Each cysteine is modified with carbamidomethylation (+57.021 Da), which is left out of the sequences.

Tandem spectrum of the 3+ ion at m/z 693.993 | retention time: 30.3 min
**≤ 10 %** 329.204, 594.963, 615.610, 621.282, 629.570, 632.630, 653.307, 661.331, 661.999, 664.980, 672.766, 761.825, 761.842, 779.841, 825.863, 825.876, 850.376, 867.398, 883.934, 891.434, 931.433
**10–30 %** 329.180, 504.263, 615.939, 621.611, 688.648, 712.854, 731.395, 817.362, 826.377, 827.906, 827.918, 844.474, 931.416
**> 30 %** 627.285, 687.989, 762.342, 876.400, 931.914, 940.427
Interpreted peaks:
m/z 504.263: y4
m/z 731.395: y6 +NI
m/z 844.474: y7 +L
m/z 761.842: y13 2+
m/z 825.876: y14 2+ +Q
m/z 876.400: y15 2+ +T
m/z 940.427: y16 2+ +Q
m/z 627.285: y16 3+
m/z 664.980: y17 3+ +L
m/z 329.180: b3 +SLQ
m/z 712.854: y13-H3PO4 2+
m/z 817.362: y14-NH3 2+
m/z 867.398: y15-H2O 2+
m/z 891.434: y16-H3PO4 2+
m/z 931.416: y16-H2O 2+
m/z 931.914: y16-NH3 2+
m/z 779.841: b14-H2O 2+
m/z 661.331: precursor-H3PO4 3+
m/z 687.989: precursor-H2O 3+
m/z 826.377: y14 2+ iso1
Interpretation: SLQTQGSS[+79.9663]HETLNIVEEK, 30%; or SLQTQGS[+79.9663]SHETLNIVEEK, 30%; or SLQTQGSSHET[+79.9663]LNIVEEK, 30%
Protein: Band 4.1-like protein 2 (EPB41L2, O43491)
Organism: Homo sapiens
Precursor neutral mass: 2078.957 Da

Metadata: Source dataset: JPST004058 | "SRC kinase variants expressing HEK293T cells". This one is from Homo sapiens. Sample conditions: strain: HEK293T; material: cell lysate; extract: TiO2 phosphopeptide enrichment. Protease for the digest: trypsin.